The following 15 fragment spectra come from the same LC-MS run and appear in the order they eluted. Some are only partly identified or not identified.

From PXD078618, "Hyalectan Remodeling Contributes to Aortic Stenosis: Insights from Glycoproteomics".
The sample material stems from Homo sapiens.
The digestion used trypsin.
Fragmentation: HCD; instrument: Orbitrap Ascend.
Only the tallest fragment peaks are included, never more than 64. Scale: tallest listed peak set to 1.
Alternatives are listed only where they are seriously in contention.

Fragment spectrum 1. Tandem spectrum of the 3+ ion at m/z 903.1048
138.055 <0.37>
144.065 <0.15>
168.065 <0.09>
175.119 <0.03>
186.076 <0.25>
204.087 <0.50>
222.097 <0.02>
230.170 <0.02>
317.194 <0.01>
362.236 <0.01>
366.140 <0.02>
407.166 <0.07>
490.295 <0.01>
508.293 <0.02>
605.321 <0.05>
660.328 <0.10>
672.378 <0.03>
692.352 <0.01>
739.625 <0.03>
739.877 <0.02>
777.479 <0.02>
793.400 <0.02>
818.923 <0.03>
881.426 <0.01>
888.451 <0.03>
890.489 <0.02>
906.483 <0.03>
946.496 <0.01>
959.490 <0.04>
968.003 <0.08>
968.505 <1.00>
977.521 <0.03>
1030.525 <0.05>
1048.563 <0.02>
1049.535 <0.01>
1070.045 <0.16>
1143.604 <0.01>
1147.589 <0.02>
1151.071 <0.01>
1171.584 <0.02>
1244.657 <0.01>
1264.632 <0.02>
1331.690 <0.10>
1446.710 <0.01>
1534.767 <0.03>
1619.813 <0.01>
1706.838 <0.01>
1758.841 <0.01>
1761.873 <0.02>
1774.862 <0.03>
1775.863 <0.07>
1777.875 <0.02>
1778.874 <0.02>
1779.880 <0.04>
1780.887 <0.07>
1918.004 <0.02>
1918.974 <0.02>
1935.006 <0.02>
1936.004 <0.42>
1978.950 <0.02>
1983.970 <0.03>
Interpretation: [+304.2071]-GQDSTIAASEQQVAAR and O-linked sugar of composition HexNAc3Hex1 (+771.291 Da), position not fixed by the fragments (fairly confident, 90%)
Measured neutral mass: 2706.293 Da
Peak assignments: 138.055 -> HexNAc fragment, 144.065 -> HexNAc fragment, 168.065 -> HexNAc-2H2O, 175.119 -> y(1), 186.076 -> HexNAc-H2O, 204.087 -> HexNAc, 317.194 -> y(3), 362.236 -> b(1), 366.140 -> HexHexNAc, 490.295 -> b(2), 605.321 -> b(3), 672.378 -> y(6), 692.352 -> b(4), 793.400 -> b(5), 888.451 -> y(8), 906.483 -> b(6), 959.490 -> y(9), 968.505 -> Y0++, 977.521 -> b(7), 1030.525 -> y(10), 1048.563 -> b(8), 1070.045 -> Y1++, 1143.604 -> y(11), 1244.657 -> y(12), 1264.632 -> b(10), 1331.690 -> y(13), 1446.710 -> y(14), 1619.813 -> b(13), 1936.004 -> Y0

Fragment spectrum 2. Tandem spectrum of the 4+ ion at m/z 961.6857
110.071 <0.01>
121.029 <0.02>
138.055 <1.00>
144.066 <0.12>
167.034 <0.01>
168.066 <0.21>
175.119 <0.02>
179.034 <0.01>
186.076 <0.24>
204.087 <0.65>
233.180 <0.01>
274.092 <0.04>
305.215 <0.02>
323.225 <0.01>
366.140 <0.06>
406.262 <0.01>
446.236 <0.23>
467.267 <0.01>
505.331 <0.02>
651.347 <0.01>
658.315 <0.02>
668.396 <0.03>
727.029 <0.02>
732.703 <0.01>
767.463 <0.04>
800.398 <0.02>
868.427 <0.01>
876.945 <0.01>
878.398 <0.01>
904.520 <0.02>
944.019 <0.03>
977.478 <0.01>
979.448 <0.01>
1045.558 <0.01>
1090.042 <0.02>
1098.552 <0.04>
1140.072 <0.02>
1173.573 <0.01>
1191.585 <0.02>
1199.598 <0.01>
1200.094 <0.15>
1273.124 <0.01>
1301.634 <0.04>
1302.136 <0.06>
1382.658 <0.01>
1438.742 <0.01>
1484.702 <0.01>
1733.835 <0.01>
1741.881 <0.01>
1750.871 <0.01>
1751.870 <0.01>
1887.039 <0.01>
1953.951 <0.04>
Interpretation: [+304.2071]-TVYVHAN[+1647.6132]QTGYPDPSSR (fairly confident, 90%)
Precursor mass error: +1.9 ppm; Measured neutral mass: 3842.714 Da
Peak assignments: 110.071 -> immonium H, 138.055 -> HexNAc fragment, 144.066 -> HexNAc fragment, 168.066 -> HexNAc-2H2O, 175.119 -> y(1), 186.076 -> HexNAc-H2O, 204.087 -> HexNAc, 305.215 -> cleaved tag, 366.140 -> HexHexNAc, 406.262 -> b(1), 446.236 -> y(4), 505.331 -> b(2), 651.347 -> b(9)-NH3++, 658.315 -> y(6), 668.396 -> b(3), 732.703 -> Y0+++, 767.463 -> b(4), 800.398 -> Y1+++, 878.398 -> y(8), 904.520 -> b(5), 979.448 -> y(9), 1098.552 -> Y0++, 1200.094 -> Y1++, 1273.124 -> Y1+Fuc++, 1301.634 -> Y2++, 1302.136 -> Y2++ M+1, 1382.658 -> Y3++, 1733.835 -> b(13)-NH3, 1750.871 -> b(13), 1751.870 -> b(13) M+1

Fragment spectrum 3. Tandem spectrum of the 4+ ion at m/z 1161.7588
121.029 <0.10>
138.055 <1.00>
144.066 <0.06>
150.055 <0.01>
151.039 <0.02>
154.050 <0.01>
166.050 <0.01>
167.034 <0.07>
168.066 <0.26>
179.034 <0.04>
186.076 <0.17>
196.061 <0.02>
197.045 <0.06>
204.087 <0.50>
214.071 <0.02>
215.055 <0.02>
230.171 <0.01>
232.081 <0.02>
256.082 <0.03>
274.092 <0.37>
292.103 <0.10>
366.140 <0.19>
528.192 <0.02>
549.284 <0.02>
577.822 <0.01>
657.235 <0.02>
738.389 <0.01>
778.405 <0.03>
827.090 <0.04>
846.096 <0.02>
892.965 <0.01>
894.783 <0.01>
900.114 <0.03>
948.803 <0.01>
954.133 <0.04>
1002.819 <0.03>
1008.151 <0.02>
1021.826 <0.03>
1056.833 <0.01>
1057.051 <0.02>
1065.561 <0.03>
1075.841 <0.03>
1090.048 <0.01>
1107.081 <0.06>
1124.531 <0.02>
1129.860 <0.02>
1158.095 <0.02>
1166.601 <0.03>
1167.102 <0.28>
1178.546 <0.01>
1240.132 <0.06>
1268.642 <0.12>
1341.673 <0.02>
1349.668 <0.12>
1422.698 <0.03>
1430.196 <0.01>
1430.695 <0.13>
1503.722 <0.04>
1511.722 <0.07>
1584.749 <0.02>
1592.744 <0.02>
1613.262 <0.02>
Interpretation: not identified
Measured neutral mass: 4643.006 Da

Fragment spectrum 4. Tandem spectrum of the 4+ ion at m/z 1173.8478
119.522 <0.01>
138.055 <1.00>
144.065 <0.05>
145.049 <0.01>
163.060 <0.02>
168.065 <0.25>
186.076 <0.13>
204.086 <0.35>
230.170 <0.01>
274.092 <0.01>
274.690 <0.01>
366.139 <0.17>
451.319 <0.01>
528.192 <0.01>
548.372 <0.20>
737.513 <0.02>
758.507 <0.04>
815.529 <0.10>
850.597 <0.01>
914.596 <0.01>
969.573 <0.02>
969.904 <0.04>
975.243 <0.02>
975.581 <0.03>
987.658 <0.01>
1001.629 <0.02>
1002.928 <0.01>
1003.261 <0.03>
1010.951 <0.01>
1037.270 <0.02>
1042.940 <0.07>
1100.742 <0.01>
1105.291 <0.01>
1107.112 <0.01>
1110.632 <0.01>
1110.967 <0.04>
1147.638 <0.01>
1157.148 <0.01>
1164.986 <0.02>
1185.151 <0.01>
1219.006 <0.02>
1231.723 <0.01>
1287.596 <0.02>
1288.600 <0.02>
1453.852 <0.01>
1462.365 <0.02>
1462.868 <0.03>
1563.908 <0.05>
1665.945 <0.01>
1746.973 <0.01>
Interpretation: [+304.2071]-K[+304.2071]LHINHNNLTESVGPLPK[+304.2071] with an N-glycan of about 1769 Da, composition not settled (fairly confident, 90%)
Measured neutral mass: 4691.362 Da
Peak assignments: 138.055 -> HexNAc fragment, 144.065 -> HexNAc fragment, 168.065 -> HexNAc-2H2O, 186.076 -> HexNAc-H2O, 204.086 -> HexNAc, 274.690 -> y(2)++, 366.139 -> HexHexNAc, 451.319 -> y(1), 528.192 -> Hex2HexNAc, 548.372 -> y(2), 737.513 -> b(1), 758.507 -> y(4), 815.529 -> y(5), 850.597 -> b(2), 914.596 -> y(6), 975.243 -> Y0+++, 975.581 -> Y0+++ M+1, 987.658 -> b(3), 1001.629 -> y(7), 1042.940 -> Y1+++, 1100.742 -> b(4), 1110.632 -> Y2+++, 1110.967 -> Y2+++ M+1, 1231.723 -> y(9), 1462.365 -> Y0++, 1462.868 -> Y0++ M+1, 1563.908 -> Y1++

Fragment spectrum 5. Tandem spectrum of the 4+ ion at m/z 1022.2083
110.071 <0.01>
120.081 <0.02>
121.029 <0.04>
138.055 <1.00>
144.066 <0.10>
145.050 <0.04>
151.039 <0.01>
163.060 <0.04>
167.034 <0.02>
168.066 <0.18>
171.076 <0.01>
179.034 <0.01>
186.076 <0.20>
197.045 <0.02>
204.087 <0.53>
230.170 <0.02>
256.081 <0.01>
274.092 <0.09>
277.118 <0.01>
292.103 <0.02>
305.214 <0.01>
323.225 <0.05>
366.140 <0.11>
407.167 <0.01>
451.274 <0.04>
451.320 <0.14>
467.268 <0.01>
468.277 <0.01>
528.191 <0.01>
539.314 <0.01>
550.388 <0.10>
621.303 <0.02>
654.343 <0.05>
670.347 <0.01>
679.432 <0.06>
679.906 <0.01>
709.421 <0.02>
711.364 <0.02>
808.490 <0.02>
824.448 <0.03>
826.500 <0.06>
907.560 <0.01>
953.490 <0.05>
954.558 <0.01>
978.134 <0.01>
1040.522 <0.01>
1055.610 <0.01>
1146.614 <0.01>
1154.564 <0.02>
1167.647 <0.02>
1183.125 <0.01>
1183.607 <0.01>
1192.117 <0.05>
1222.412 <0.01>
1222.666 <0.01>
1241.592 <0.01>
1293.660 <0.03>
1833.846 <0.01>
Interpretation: [+304.2071]-FSDGLESNSSTQFEVK[+304.2071] plus an N-glycan near 1703 Da; its composition is open (fairly confident, 90%)
Measured neutral mass: 4084.804 Da
Peak assignments: 120.081 -> immonium F, 138.055 -> HexNAc fragment, 144.066 -> HexNAc fragment, 168.066 -> HexNAc-2H2O, 186.076 -> HexNAc-H2O, 204.087 -> HexNAc, 277.118 -> int(FE), 305.214 -> cleaved tag, 366.140 -> HexHexNAc, 451.320 -> y(1), 528.191 -> Hex2HexNAc, 539.314 -> b(2), 550.388 -> y(2), 654.343 -> b(3), 679.432 -> y(3), 711.364 -> b(4), 808.490 -> y(4)-H2O, 824.448 -> b(5), 826.500 -> y(4), 953.490 -> b(6), 954.558 -> y(5), 1040.522 -> b(7), 1055.610 -> y(6), 1154.564 -> b(8), 1192.117 -> Y0++, 1241.592 -> b(9), 1293.660 -> Y1++, 1833.846 -> b(14)

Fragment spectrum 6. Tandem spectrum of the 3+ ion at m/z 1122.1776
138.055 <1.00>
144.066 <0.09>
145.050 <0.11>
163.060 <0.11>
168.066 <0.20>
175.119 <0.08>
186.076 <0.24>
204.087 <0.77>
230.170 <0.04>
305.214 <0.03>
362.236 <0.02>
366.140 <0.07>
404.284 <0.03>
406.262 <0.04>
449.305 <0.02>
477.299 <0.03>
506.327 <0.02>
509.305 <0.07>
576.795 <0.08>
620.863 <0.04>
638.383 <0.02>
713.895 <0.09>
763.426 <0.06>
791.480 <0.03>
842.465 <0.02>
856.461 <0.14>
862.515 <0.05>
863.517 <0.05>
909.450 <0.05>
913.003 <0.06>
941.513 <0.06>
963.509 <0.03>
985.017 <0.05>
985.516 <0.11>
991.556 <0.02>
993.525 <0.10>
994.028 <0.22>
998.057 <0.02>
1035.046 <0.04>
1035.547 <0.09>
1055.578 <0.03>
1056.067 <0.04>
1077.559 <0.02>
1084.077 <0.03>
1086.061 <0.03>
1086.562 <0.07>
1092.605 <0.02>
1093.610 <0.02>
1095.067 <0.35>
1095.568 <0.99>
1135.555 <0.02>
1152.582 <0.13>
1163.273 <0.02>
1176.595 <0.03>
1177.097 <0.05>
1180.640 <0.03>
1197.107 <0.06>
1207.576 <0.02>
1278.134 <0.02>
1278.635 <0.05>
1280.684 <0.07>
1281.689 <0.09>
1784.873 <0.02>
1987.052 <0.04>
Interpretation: [+304.2071]-TAN[+1378.4757]DTSTEAYNLLLR (fairly confident, 90%)
Precursor mass error: -1.1 ppm; Measured neutral mass: 3363.511 Da
Peak assignments: 138.055 -> HexNAc fragment, 144.066 -> HexNAc fragment, 168.066 -> HexNAc-2H2O, 175.119 -> y(1), 186.076 -> HexNAc-H2O, 204.087 -> HexNAc, 305.214 -> cleaved tag, 366.140 -> HexHexNAc, 406.262 -> b(1), 449.305 -> a(2), 477.299 -> b(2), 791.480 -> y(6), 862.515 -> y(7), 863.517 -> y(7) M+1, 991.556 -> y(8), 993.525 -> Y0++, 994.028 -> Y0++ M+1, 1092.605 -> y(9), 1093.610 -> y(9) M+1, 1095.067 -> Y1++, 1280.684 -> y(11), 1281.689 -> y(11) M+1

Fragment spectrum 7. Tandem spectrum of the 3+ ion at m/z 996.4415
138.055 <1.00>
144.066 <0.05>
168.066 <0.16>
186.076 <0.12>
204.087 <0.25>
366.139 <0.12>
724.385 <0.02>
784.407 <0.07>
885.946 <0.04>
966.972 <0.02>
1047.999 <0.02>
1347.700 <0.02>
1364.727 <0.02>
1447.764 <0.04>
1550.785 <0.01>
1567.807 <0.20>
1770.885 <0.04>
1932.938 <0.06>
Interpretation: no peptide assigned
Measured neutral mass: 2986.303 Da

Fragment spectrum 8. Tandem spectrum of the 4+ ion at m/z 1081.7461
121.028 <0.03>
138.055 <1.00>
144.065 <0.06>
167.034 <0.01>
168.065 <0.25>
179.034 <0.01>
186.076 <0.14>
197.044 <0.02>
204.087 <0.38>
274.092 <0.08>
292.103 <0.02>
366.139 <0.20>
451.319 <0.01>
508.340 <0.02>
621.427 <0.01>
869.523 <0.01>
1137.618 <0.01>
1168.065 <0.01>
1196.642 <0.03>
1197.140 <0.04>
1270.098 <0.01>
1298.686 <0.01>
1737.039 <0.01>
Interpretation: unassigned
Measured neutral mass: 4322.955 Da

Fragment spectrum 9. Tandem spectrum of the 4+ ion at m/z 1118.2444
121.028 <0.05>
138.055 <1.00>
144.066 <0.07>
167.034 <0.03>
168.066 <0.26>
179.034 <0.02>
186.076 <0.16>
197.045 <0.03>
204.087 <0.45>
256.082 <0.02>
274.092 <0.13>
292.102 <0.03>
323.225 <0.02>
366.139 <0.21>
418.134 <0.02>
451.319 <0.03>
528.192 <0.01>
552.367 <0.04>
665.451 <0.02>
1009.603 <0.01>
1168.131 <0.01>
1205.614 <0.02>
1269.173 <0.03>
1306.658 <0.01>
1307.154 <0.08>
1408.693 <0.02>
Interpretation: [+304.2071]-TAVNC[+57.0215]SSDFDAC[+57.0215]LITK[+304.2071], glycosylated (about 2060 Da of glycan, composition uncertain) (fairly confident, 90%)
Measured neutral mass: 4468.948 Da
Peak assignments: 138.055 -> HexNAc fragment, 144.066 -> HexNAc fragment, 168.066 -> HexNAc-2H2O, 186.076 -> HexNAc-H2O, 204.087 -> HexNAc, 274.092 -> NeuAc-H2O, 292.102 -> NeuAc, 366.139 -> HexHexNAc, 451.319 -> y(1), 528.192 -> Hex2HexNAc, 552.367 -> y(2), 665.451 -> y(3), 1009.603 -> y(6), 1205.614 -> Y0++, 1307.154 -> Y1++, 1408.693 -> Y2++

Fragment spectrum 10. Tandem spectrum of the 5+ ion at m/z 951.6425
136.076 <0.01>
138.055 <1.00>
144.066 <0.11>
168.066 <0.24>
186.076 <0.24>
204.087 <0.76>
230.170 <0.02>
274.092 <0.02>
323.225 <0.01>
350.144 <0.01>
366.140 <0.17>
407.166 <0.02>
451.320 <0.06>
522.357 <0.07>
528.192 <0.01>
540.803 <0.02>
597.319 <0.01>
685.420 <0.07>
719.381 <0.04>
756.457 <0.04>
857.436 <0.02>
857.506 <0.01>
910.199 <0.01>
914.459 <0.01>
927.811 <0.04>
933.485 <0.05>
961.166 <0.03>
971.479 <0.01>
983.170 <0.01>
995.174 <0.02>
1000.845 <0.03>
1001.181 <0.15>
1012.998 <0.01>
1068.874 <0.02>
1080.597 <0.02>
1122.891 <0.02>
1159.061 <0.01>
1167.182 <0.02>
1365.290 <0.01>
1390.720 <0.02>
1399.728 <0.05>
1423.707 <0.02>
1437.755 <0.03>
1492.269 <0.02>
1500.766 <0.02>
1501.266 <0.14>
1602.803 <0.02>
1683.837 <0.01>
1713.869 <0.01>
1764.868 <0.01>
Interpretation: [+304.2071]-YELRVDLEDFENNTAYAK[+304.2071] plus an N-glycan near 1956 Da; its composition is open (fairly confident, 90%)
Measured neutral mass: 4753.176 Da
Peak assignments: 136.076 -> immonium Y, 138.055 -> HexNAc fragment, 144.066 -> HexNAc fragment, 168.066 -> HexNAc-2H2O, 186.076 -> HexNAc-H2O, 204.087 -> HexNAc, 366.140 -> HexHexNAc, 451.320 -> y(1), 522.357 -> y(2), 528.192 -> Hex2HexNAc, 540.803 -> b(6)++, 597.319 -> b(2), 685.420 -> y(3), 719.381 -> b(9)++, 756.457 -> y(4), 857.436 -> b(11)++, 857.506 -> y(5), 914.459 -> b(12)++, 933.485 -> Y0+++, 971.479 -> b(13)++, 1001.181 -> Y1+++, 1012.998 -> b(14)-H2O++, 1068.874 -> Y2+++, 1080.597 -> b(6), 1122.891 -> Y3+++, 1399.728 -> Y0++, 1437.755 -> b(9), 1501.266 -> Y1++, 1602.803 -> Y2++, 1683.837 -> Y3++, 1713.869 -> b(11), 1764.868 -> Y4++

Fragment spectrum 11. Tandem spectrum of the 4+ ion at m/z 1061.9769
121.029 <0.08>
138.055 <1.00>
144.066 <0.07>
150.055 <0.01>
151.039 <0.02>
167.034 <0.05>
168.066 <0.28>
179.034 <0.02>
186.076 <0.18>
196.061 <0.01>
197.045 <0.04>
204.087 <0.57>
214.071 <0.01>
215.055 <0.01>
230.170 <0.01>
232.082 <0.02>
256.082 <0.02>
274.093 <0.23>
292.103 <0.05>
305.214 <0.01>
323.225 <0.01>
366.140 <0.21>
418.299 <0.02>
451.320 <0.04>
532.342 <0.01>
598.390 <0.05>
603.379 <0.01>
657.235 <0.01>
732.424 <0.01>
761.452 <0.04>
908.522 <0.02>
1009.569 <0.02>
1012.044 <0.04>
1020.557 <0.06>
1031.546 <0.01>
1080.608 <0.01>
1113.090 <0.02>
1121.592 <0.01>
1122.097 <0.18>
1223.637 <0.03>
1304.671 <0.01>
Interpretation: [+304.2071]-LNAENN[+2204.7724]ATFYFK[+304.2071] (fairly confident, 90%)
Precursor mass error: +2.1 ppm; Measured neutral mass: 4243.878 Da
Peak assignments: 138.055 -> HexNAc fragment, 144.066 -> HexNAc fragment, 168.066 -> HexNAc-2H2O, 186.076 -> HexNAc-H2O, 204.087 -> HexNAc, 274.093 -> NeuAc-H2O, 292.103 -> NeuAc, 305.214 -> cleaved tag, 366.140 -> HexHexNAc, 418.299 -> b(1), 451.320 -> y(1), 532.342 -> b(2), 598.390 -> y(2), 603.379 -> b(3), 657.235 -> HexHexNAcNeuAc, 732.424 -> b(4), 761.452 -> y(3), 908.522 -> y(4), 1009.569 -> y(5), 1020.557 -> Y0++, 1031.546 -> b(7), 1080.608 -> y(6), 1122.097 -> Y1++, 1223.637 -> Y2++, 1304.671 -> Y3++

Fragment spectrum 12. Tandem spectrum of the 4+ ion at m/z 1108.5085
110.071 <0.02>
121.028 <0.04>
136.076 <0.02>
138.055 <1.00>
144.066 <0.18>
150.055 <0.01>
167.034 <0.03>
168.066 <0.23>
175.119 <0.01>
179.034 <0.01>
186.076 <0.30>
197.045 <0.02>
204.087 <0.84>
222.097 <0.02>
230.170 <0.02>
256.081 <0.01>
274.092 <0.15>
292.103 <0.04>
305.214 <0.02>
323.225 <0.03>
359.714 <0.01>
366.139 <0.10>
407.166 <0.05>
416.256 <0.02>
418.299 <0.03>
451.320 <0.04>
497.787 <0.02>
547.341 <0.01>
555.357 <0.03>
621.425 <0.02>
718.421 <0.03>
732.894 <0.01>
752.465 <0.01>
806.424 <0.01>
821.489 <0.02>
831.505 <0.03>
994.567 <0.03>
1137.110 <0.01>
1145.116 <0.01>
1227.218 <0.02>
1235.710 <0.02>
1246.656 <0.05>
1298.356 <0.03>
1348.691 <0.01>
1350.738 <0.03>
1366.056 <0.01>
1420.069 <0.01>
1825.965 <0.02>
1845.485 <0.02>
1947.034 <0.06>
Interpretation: [+304.2071]-TLLNASC[+57.0215]DNMLMGIK[+304.2071], glycosylated (about 2142 Da of glycan, composition uncertain) (fairly confident, 90%)
Measured neutral mass: 4430.005 Da
Peak assignments: 138.055 -> HexNAc fragment, 144.066 -> HexNAc fragment, 168.066 -> HexNAc-2H2O, 186.076 -> HexNAc-H2O, 204.087 -> HexNAc, 274.092 -> NeuAc-H2O, 292.103 -> NeuAc, 305.214 -> cleaved tag, 366.139 -> HexHexNAc, 451.320 -> y(1), 621.425 -> y(3), 752.465 -> y(4), 1145.116 -> Y0++, 1246.656 -> Y1++

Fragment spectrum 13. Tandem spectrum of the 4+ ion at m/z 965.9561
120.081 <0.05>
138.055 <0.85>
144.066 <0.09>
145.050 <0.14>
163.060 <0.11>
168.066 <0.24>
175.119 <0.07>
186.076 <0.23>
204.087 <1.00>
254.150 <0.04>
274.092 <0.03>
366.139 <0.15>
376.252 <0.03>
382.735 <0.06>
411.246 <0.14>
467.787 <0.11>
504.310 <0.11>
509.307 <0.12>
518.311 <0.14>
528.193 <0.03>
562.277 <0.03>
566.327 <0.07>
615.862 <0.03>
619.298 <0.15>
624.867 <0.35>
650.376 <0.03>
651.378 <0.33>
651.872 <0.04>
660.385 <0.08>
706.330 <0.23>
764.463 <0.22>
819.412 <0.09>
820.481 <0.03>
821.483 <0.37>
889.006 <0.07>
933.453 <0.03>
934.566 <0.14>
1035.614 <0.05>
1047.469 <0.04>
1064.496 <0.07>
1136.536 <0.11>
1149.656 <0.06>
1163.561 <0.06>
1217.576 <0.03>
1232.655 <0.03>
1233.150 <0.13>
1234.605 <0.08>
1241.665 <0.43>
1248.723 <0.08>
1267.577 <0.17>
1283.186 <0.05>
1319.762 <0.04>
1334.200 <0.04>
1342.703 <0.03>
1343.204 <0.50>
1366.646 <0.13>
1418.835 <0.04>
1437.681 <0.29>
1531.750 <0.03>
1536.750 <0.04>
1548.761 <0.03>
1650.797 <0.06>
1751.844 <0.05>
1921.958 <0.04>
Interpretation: [+304.2071]-AGAFLGLTNVAVMNLSGNC[+57.0215]LR with an N-glycan of about 1378 Da, composition not settled (fairly confident, 90%)
Measured neutral mass: 3859.795 Da
Peak assignments: 120.081 -> immonium F, 138.055 -> HexNAc fragment, 144.066 -> HexNAc fragment, 168.066 -> HexNAc-2H2O, 175.119 -> y(1), 186.076 -> HexNAc-H2O, 204.087 -> HexNAc, 366.139 -> HexHexNAc, 376.252 -> b(1), 504.310 -> b(3), 528.193 -> Hex2HexNAc, 562.277 -> y(4), 619.298 -> y(5), 651.378 -> b(4), 706.330 -> y(6), 764.463 -> b(5), 819.412 -> y(7), 821.483 -> b(6), 933.453 -> y(8), 934.566 -> b(7), 1035.614 -> b(8), 1047.469 -> y(9)-NH3, 1064.496 -> y(9), 1149.656 -> b(9), 1163.561 -> y(10), 1217.576 -> y(11)-NH3, 1234.605 -> y(11), 1241.665 -> Y0++, 1248.723 -> b(10), 1319.762 -> b(11), 1343.204 -> Y1++, 1418.835 -> b(12), 1548.761 -> y(14)

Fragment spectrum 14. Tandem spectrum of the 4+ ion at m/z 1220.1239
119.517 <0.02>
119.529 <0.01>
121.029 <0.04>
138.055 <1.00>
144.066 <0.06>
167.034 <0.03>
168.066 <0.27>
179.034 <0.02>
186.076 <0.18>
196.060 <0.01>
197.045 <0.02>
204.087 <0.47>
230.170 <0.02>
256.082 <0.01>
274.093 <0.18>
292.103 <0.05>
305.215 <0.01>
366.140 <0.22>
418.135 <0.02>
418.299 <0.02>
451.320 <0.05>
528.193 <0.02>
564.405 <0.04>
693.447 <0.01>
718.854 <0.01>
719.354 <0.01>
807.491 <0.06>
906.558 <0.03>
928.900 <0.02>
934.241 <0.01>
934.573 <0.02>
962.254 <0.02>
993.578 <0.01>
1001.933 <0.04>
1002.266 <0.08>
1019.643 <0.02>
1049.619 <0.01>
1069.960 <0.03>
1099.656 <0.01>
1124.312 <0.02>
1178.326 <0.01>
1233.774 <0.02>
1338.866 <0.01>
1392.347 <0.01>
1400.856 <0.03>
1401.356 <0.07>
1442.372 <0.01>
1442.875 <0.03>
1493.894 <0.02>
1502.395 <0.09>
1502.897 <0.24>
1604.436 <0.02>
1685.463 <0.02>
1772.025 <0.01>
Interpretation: [+304.2071]-IFLK[+304.2071]EVNDTLLVNELK[+304.2071] plus an N-glycan near 2077 Da; its composition is open (fairly confident, 90%)
Measured neutral mass: 4876.466 Da
Peak assignments: 138.055 -> HexNAc fragment, 144.066 -> HexNAc fragment, 168.066 -> HexNAc-2H2O, 186.076 -> HexNAc-H2O, 204.087 -> HexNAc, 305.215 -> cleaved tag, 366.140 -> HexHexNAc, 418.299 -> b(1), 451.320 -> y(1), 528.193 -> Hex2HexNAc, 564.405 -> y(2), 693.447 -> y(3), 807.491 -> y(4), 906.558 -> y(5), 934.241 -> Y0+++, 934.573 -> Y0+++ M+1, 1001.933 -> Y1+++, 1002.266 -> Y1+++ M+1, 1019.643 -> y(6), 1233.774 -> y(8), 1338.866 -> b(6), 1400.856 -> Y0++, 1401.356 -> Y0++ M+1, 1502.395 -> Y1++, 1502.897 -> Y1++ M+1

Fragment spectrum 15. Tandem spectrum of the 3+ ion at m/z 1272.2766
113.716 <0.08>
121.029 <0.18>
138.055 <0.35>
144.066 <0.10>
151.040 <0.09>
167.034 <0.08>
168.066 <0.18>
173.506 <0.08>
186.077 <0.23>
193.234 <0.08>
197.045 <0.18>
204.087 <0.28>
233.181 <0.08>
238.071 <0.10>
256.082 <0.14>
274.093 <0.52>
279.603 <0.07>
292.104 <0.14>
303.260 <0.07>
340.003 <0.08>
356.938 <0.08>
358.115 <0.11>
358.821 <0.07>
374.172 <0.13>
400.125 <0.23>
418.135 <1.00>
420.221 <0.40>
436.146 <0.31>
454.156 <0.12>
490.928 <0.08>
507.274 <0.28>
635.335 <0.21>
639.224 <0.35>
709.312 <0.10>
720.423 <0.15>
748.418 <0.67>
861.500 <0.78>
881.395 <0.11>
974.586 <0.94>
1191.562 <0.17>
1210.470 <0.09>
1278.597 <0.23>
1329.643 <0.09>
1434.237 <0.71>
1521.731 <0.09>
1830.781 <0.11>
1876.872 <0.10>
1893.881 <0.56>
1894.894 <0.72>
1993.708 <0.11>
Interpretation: [+304.2071]-SDQLILPFELESPNVATSSDSGTR + O-linked sugar of composition HexNAc1Hex1NeuAc2 (+947.323 Da) (site open) (fairly confident, 90%)
Measured neutral mass: 3813.808 Da
Peak assignments: 138.055 -> HexNAc fragment, 144.066 -> HexNAc fragment, 168.066 -> HexNAc-2H2O, 186.077 -> HexNAc-H2O, 204.087 -> HexNAc, 274.093 -> NeuAc-H2O, 292.104 -> NeuAc, 374.172 -> int(PFE), 420.221 -> y(4), 507.274 -> b(2), 635.335 -> b(3), 709.312 -> y(7), 720.423 -> a(4), 748.418 -> b(4), 861.500 -> b(5), 881.395 -> y(9), 974.586 -> b(6), 1191.562 -> y(12), 1278.597 -> y(13), 1434.237 -> Y0++, 1876.872 -> y(18)-NH3, 1893.881 -> y(18), 1894.894 -> y(18) M+1